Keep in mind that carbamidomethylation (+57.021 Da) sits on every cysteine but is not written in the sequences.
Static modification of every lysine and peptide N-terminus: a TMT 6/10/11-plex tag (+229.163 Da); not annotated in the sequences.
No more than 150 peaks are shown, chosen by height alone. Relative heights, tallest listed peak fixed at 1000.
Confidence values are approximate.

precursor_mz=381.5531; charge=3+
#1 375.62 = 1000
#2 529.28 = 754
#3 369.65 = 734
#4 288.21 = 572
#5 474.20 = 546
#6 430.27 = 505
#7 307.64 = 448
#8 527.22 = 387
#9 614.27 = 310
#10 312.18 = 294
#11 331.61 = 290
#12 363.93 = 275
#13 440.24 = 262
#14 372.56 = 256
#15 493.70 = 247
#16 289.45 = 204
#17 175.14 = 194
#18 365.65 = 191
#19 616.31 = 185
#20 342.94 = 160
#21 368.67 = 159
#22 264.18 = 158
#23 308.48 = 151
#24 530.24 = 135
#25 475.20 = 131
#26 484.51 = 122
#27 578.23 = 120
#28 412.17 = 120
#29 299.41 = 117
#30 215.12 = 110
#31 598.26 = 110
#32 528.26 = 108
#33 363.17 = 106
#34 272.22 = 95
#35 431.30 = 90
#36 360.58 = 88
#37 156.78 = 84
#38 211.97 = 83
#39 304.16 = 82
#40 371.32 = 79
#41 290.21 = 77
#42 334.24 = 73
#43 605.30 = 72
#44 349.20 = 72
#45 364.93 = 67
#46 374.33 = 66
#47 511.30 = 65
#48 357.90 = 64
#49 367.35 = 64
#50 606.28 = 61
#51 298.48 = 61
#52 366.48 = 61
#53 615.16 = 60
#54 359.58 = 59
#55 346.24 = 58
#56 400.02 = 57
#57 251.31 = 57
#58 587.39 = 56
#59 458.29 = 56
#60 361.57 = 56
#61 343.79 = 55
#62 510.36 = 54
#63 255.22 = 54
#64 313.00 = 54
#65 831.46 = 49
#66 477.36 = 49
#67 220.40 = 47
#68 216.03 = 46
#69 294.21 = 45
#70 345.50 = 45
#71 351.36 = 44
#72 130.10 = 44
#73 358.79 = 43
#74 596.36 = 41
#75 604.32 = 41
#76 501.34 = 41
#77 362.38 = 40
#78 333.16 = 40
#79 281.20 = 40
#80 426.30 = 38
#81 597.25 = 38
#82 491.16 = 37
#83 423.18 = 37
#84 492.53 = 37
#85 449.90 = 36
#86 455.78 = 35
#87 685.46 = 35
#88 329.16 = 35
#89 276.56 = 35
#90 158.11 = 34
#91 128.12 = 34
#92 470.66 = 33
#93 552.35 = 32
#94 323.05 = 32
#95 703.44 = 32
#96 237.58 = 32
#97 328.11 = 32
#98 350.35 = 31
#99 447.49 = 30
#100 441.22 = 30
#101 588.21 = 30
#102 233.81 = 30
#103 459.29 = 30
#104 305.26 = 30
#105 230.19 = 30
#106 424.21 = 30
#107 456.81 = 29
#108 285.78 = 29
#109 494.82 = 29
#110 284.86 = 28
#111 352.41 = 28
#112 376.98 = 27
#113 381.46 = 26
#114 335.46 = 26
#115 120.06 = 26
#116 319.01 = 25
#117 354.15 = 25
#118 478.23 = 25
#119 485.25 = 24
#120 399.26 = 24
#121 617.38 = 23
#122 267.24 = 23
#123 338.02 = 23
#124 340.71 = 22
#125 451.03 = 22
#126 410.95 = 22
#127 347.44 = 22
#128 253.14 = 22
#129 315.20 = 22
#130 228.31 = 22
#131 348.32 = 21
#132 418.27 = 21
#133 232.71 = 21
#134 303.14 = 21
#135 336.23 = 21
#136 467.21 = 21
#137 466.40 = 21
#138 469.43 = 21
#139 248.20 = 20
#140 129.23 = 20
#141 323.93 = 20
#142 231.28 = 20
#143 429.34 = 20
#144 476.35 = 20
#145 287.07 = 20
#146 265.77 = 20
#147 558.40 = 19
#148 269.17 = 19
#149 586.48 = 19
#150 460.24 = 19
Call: LSVSSQHR - very high
Modified residues: only the fixed ones; Molecular formula: C45[13C]4H84N15[15N]O15; Calculated monoisotopic mass: 1141.6407 Da; Error: -2.8 ppm; Matched intensity: 37%; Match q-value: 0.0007; Observed mass: 1141.637 Da
Ion assignments: 375.62 p-H2O+++, 529.28 b3+, 430.27 b2+, 307.64 y5++, 527.22 y4+, 614.27 y5+, 312.18 y2+, 440.24 y3+, 175.14 y1+, 616.31 b4+, 264.18 y4++, 530.24 b3+ iso1, 412.17 b2-H2O+, 528.26 y4+ iso1, 431.30 b2+ iso1, 156.78 y2++, 615.16 y5+ iso1, 831.46 b6+, 703.44 b5+, 441.22 y3+ iso1, 617.38 b4+ iso1

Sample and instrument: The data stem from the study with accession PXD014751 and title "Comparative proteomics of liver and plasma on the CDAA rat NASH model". Material from Rattus norvegicus was analysed. Rats were fed a choline-deficient L-amino acid-defined (CDAA) diet with cholesterol to induce NASH or a choline-supplemented (CSAA) control diet, and liver and plasma were profiled by TMT proteomics at 12 weeks to find fibrosis-predictive plasma biomarkers. Healthy and diseased animals were distributed equally across TMT plexes, and the results were integrated with liver RNA-Seq and histology. The sample: strain: Han Wistar (RjHan:WI); time: 12 weeks on diet; diet: CDAA and CSAA animals mixed in one TMT plex. The digestion used trypsin. Fragment spectra were generated by CID and measured on Orbitrap Fusion Lumos. Expect fragment mass errors of up to 0.5 m/z.